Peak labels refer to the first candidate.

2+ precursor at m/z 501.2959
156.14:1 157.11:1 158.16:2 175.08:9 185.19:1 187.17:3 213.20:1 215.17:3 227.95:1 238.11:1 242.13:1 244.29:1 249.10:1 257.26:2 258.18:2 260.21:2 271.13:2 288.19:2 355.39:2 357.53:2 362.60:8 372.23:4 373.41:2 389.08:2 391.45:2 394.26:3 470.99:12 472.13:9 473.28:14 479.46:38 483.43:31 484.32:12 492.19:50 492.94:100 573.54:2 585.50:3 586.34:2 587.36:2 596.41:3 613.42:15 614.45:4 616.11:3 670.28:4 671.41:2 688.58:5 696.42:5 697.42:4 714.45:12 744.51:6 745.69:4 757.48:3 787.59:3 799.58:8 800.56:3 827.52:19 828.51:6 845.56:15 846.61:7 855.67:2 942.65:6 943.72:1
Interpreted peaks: 158.16 [y1-NH3] | 175.08 [y1] | 258.18 [b2] | 288.19 [y2] | 372.23 [y3-NH3] | 492.19 [parent-H2O^2] | 585.50 [a6] | 596.41 [b6-NH3] | 613.42 [b6] | 614.45 [b6 isotope] | 696.42 [b7-H2O] | 714.45 [b7] | 744.51 [y7] | 745.69 [y7 isotope] | 799.58 [a8] | 827.52 [b8] | 845.56 [y8] | 846.61 [y8 isotope]
Sequence: RTGNAITLR, probability 99%
Calculated monoisotopic mass: 1000.5778 Da; From protein: Arginine--tRNA ligase (argS, A6QER9); Observed mass: 1000.577 Da; Stretches of unproven order: G3-I6

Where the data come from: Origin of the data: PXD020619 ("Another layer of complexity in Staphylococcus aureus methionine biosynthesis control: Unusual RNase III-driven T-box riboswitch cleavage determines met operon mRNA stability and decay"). Material from Staphylococcus aureus subsp. aureus str. Newman was analysed. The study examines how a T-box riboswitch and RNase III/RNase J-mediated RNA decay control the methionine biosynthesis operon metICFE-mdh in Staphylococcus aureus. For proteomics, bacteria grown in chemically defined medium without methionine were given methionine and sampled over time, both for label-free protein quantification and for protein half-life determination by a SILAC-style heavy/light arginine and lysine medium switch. Sample details: strain: Newman; material: cells; medium: chemically defined medium without methionine; treatment: methionine addition after methionine deprivation; dose: 10 mM methionine. Proteins were subjected to digestion with trypsin. Low-resolution MS/MS; allow 0.5 m/z on fragment masses.